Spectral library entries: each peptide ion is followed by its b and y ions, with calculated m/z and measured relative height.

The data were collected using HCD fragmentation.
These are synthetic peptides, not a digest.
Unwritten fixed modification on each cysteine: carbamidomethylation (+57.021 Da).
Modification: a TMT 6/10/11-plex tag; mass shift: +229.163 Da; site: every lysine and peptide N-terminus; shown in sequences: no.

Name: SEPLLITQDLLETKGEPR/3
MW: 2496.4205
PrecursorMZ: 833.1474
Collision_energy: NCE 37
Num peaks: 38
175.119 29 y1+
272.172 100 y2+
317.202 20 b1+
446.245 66 b2+
458.236 11 y4+
458.774 14 y6++
523.296 6 y7++
543.298 11 b3+
579.838 6 y8++
636.380 49 y9++
656.382 60 b4+
693.893 3 y10++
757.922 6 y11++
769.466 86 b5+
808.446 14 y12++
815.494 9 y5+
864.988 9 y13++
882.550 40 b6+
916.541 14 y6+
921.530 6 y14++
983.597 11 b7+
1020.603 6 b14++
1026.599 31 y16++
1045.584 17 y7+
1049.114 9 b15++
1091.120 6 y17++
1111.656 3 b8+
1113.635 29 b16++
1158.668 17 y8+
1162.162 14 b17++
1226.683 20 b9+
1271.752 14 y9+
1339.767 6 b10+
1386.779 14 y10+
1514.838 9 y11+
1581.894 3 b12+
1615.885 20 y12+
1728.969 9 y13+

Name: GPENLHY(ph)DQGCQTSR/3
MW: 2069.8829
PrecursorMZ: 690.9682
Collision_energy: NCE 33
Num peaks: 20
175.119 31 y1+
262.151 10 y2+
363.199 17 y3+
439.240 85 b6++
491.257 11 y4+
513.287 14 b3+
560.755 56 b7++
618.268 78 b8++
627.330 58 b4+
666.245 79 y10++
682.298 42 b9++
708.309 39 y6+
710.808 14 b10++
740.414 100 b5+
779.809 8 y12++
836.368 50 y7+
892.857 10 y14++
951.395 64 y8+
1194.425 63 y9+
1331.483 13 y10+

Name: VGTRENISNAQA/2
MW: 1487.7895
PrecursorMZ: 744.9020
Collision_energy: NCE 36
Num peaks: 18
218.114 22 y2+
289.151 5 y3+
329.239 22 b1+
386.260 7 b2+
443.751 16 b6++
487.308 4 b3+
500.293 9 b7++
543.809 15 b8++
600.830 90 b9++
636.349 72 b10++
643.409 5 b4+
700.378 100 b11++
886.494 6 b6+
999.578 4 b7+
1086.610 6 b8+
1160.565 24 y11+
1200.653 17 b9+
1271.691 13 b10+

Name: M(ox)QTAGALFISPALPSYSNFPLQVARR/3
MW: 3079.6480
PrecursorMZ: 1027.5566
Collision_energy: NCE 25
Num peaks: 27
175.119 65 y1+
377.206 73 b1+
420.264 32 y7++
493.798 19 y8++
505.264 30 b2+
606.312 27 b3+
675.867 14 y11++
677.349 38 b4+
767.910 86 y13++
805.408 43 b6+
824.452 32 y14++
908.497 65 y16++
918.492 68 b7+
952.013 41 y17++
1065.560 38 b8+
1082.089 27 y19++
1138.631 46 y20++
1174.150 16 y21++
1178.644 54 b9+
1202.660 100 y22++
1238.179 76 y23++
1265.676 59 b10+
1288.703 51 y24++
1352.732 65 y25++
1453.775 27 b25++
1534.812 27 y13+
1546.850 24 b13+

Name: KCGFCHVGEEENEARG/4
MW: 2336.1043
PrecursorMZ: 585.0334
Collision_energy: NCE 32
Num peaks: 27
232.140 2 y2+
294.218 2 b1++
303.178 19 y3+
402.744 3 b3++
416.884 50 b6+++
432.220 5 y4+
449.907 13 b7+++
468.914 17 b8+++
476.278 18 b4++
511.928 19 b9+++
545.244 4 y10++
546.263 19 y5+
554.943 17 b10+++
556.293 100 b5++
597.957 11 b11+++
613.773 2 y11++
624.823 92 b6++
635.971 5 b12+++
674.357 5 b7++
675.306 16 y6+
678.985 5 b13+++
767.389 2 b9++
804.348 17 y7+
933.391 10 y8+
990.412 68 y9+
1089.481 9 y10+
1111.579 2 b5+

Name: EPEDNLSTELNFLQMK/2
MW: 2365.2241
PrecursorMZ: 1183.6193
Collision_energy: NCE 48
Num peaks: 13
359.213 100 b1+
376.276 33 y1+
456.266 8 b2+
507.316 21 y2+
585.308 14 b3+
635.375 9 y3+
700.335 48 b4+
748.459 5 y4+
814.378 29 b5+
927.462 6 b6+
1009.570 2 y6+
1014.494 3 b7+
1244.584 2 b9+

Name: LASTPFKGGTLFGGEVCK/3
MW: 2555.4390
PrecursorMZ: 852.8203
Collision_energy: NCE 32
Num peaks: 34
343.254 74 b1+
376.276 36 y1+
414.291 46 b2+
501.323 28 b3+
513.268 3 y7++
536.306 42 y2+
602.371 100 b4+
630.889 17 b8++
635.375 33 y3+
659.400 16 b9++
699.424 2 b5+
709.924 43 b10++
764.417 6 y4+
766.466 64 b11++
821.439 26 y5+
840.000 58 b12++
846.492 7 b6+
855.984 13 y12++
868.511 16 b13++
878.460 55 y6+
897.022 6 b14++
961.543 22 b15++
978.045 43 y14++
1011.077 12 b16++
1025.529 29 y7+
1028.569 10 y15++
1072.085 16 y16++
1091.093 6 b17++
1107.603 28 y17++
1138.613 10 y8+
1203.750 2 b7+
1239.661 3 y9+
1296.682 5 y10+
1353.703 11 y11+

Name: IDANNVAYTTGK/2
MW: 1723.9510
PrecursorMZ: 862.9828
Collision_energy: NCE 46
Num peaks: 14
343.254 30 b1+
376.276 14 y1+
433.297 23 y2+
458.281 100 b2+
529.318 22 b3+
534.345 14 y3+
635.393 13 y4+
643.361 38 b4+
757.404 55 b5+
798.456 6 y5+
856.473 14 b6+
869.493 6 y6+
927.510 9 b7+
968.561 1 y7+

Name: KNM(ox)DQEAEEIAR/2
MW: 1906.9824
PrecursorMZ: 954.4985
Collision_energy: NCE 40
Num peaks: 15
175.119 76 y1+
246.156 13 y2+
359.240 39 y3+
488.283 43 y4+
587.428 36 b1+
610.821 3 b6++
617.325 8 y5+
646.339 3 b7++
688.362 49 y6+
701.471 19 b2+
710.861 6 b8++
775.382 8 b9++
817.405 9 y7+
945.464 100 y8+
1060.491 23 y9+

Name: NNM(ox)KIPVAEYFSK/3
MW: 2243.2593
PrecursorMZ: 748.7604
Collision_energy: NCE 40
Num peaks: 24
344.213 25 b1+
376.276 57 y1+
458.256 20 b2+
463.308 72 y2+
481.778 27 b4++
538.320 29 b5++
586.847 3 b6++
605.291 4 b3+
610.376 64 y3+
636.381 9 b7++
671.899 4 b8++
736.421 9 b9++
773.440 58 y4+
817.952 3 b10++
820.495 8 y10++
891.487 2 b11++
902.482 29 y5+
962.549 5 b4+
973.519 58 y6+
1072.588 12 y7+
1075.633 4 b5+
1169.640 100 y8+
1282.724 8 y9+
1868.998 2 b12+

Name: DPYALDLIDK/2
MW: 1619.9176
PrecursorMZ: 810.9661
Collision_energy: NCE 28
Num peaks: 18
345.197 100 b1+
376.276 76 y1+
442.250 3 b2+
491.303 20 y2+
604.387 12 y3+
605.313 5 b3+
638.871 6 y9++
676.350 16 b4+
717.471 40 y4+
789.434 15 b5+
832.498 18 y5+
904.461 41 b6+
945.582 11 y6+
1016.619 8 y7+
1017.545 11 b7+
1130.630 7 b8+
1245.656 37 b9+
1276.735 52 y9+